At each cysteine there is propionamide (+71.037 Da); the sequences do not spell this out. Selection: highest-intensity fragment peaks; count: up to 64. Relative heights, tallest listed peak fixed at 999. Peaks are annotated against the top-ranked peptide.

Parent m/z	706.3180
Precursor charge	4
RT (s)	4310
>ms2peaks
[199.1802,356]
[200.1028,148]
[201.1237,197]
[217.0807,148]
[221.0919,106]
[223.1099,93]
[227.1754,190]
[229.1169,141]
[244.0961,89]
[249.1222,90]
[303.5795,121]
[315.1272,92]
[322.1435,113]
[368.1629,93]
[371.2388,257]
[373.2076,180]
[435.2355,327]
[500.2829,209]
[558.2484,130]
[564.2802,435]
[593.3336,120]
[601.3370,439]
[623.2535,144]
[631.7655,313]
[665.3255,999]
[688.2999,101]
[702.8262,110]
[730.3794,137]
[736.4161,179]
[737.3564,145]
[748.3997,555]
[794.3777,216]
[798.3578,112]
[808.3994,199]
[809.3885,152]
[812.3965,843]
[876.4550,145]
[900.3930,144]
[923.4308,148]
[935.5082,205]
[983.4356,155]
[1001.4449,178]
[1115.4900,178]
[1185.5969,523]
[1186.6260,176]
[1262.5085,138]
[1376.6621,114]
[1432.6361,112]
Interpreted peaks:
435.2355: y3
564.2802: y4
665.3255: y5
812.3965: y6
229.1169: b2
900.3930: b7
1001.4449: b8
1115.4900: b9
558.2484: b9++
1262.5085: b10
631.7655: b10++
688.2999: b11++
1432.6361: b12
798.3578: b13++
371.2388: y3-CH4SO
500.2829: y4-CH4SO
748.3997: y6-CH4SO
794.3777: y6-H2O
876.4550: y7-CH4SO
923.4308: y7-NH3
368.1629: b6-H2O++
983.4356: b8-H2O
623.2535: b10-NH3++
201.1237: a2
200.1028: int AQ
217.0807: int TD
221.0919: int GY
249.1222: int FT
315.1272: int DAQ
Hits:
1) LDWSHNFTNM(ox)LGYTDAQFTELM(ox)R | secure, 99%
Molecular formula: C124H180N32O40S2
Precursor mass error: -1.7 ppm
Explained intensity: 65%
Bond coverage: 12 of 22
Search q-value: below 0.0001
Protein match: Citrate synthase, mitochondrial (CS, Q29RK1)
Residues: 234-256
Protein's organism: Bos taurus
Measured neutral mass: 2821.243 Da
Residues whose order the peaks leave open: L1-D2, W3-F7, T14-Q17, L21-R23

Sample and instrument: Source species: Bos taurus. Conditions of this sample: strain: German Holstein; material: kidney cortex and medulla; medium: total mixed ration, 15% crude protein. The proteins had been digested by trypsin. Tandem mass spectra were obtained on Q Exactive HF.